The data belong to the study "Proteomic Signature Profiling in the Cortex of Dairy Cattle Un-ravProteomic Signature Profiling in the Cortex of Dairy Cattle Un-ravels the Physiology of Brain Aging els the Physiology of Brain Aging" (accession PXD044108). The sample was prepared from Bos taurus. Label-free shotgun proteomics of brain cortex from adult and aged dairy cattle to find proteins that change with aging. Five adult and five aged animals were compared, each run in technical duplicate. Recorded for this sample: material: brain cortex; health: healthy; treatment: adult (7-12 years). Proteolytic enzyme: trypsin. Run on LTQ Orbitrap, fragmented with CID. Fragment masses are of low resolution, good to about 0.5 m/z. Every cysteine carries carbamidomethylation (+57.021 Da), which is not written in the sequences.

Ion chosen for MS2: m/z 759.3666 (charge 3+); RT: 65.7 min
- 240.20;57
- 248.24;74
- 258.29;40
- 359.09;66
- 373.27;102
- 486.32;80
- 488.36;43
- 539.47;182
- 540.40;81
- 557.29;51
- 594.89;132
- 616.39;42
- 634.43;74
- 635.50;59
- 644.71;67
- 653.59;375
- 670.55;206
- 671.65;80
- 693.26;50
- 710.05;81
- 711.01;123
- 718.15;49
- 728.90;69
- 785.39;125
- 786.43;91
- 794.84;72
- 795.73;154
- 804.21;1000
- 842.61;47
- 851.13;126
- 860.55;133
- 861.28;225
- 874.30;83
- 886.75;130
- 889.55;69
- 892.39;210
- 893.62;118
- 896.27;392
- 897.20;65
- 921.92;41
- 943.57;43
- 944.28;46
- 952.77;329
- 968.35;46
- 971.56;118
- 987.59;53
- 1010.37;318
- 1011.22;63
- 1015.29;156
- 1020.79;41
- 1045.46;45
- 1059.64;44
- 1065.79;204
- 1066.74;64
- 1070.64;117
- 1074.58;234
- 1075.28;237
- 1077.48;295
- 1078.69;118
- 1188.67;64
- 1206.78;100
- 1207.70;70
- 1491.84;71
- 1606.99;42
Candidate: KEDIAIN[+0.9840]GEVEGKEEEQETK
Probability: 0.98
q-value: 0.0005; Source protein: Neurofilament medium polypeptide (NEFM, O77788); Location: 808-827; Precursor neutral mass: 2275.078 Da; Residues whose order the peaks leave open: G12-K13, Q17-E18, T19-K20
Interpreted peaks:
* 240.20 = b2-H2O
* 248.24 = y2
* 258.29 = b2
* 359.09 = y3-H2O
* 373.27 = b3
* 486.32 = b4
* 488.36 = y4-NH3
* 539.47 = y9++ or b5-H2O
* 557.29 = b5
* 594.89 = y10-H2O++
* 616.39 = y5-H2O
* 634.43 = y5
* 653.59 = y11++
* 670.55 = b6
* 671.65 = b6 13C
* 711.01 = b19+++ or y19-H2O+++
* 718.15 = y12++
* 785.39 = b7
* 794.84 = y14-H2O++
* 804.21 = y14++
* 842.61 = b8
* 860.55 = y15++
* 874.30 = y7-H2O
* 886.75 = b16++
* 892.39 = y7
* 896.27 = y16++
* 952.77 = y17++
* 971.56 = b9
* 1010.37 = y18++
* 1015.29 = b18++
* 1059.64 = y9-H2O
* 1065.79 = b19++ or y19-H2O++
* 1070.64 = b10
* 1074.58 = y19++
* 1077.48 = y9
* 1188.67 = y10-H2O
* 1206.78 = y10
* 1207.70 = y10 13C
* 1491.84 = y13
* 1606.99 = y14